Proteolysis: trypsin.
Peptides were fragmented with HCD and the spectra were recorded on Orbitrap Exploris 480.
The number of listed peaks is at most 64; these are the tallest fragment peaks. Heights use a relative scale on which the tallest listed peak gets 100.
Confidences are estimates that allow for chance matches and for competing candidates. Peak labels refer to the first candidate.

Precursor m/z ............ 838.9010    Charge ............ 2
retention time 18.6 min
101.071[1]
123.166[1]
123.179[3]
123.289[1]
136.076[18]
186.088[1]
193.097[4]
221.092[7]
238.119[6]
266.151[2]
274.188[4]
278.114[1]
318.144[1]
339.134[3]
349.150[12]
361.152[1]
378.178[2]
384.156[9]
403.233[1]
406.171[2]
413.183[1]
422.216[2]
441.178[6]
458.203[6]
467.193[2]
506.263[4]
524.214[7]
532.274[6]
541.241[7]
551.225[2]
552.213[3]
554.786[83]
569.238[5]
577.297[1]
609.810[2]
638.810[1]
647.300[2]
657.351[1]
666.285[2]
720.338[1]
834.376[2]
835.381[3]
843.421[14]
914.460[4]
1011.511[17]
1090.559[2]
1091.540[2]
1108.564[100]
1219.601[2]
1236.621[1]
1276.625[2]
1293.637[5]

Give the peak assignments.
274.188 -> y2, 403.233 -> y3, 532.274 -> y4, 647.300 -> y5, 843.421 -> y7, 422.216 -> y7²⁺, 914.460 -> y8, 1011.511 -> y9, 506.263 -> y9²⁺, 1108.564 -> y10, 554.786 -> y10²⁺, 1236.621 -> y11, 1293.637 -> y12, 221.092 -> b2, 384.156 -> b3, 441.178 -> b4, 569.238 -> b5, 666.285 -> b6, 834.376 -> b8, 1090.559 -> y10-H2O, 1091.540 -> y10-NH3, 1219.601 -> y11-NH3, 609.810 -> y11-H2O²⁺, 1276.625 -> y12-NH3, 638.810 -> y12-NH3²⁺, 720.338 -> y13-NH3²⁺, 551.225 -> b5-H2O, 552.213 -> b5-NH3, 193.097 -> a2, 413.183 -> a4, 541.241 -> a5, 186.088 -> int GQ, 266.151 -> int PPA, 349.150 -> int YGQ, 577.297 -> int PPAPVD, 101.071 -> imm. Q, 136.076 -> imm. Y

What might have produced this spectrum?
1. GYYGQPPAPVDEEVR: 99%

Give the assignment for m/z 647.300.
It is y5 at m/z 647.300: the last 5 residues (DEEVR), charge 1+.

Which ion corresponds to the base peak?
That peak, m/z 1108.564, is y10: the last 10 residues (PPAPVDEEVR), charge 1+.

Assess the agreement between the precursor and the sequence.
Calc. m/z 838.8994, error +1.9 ppm.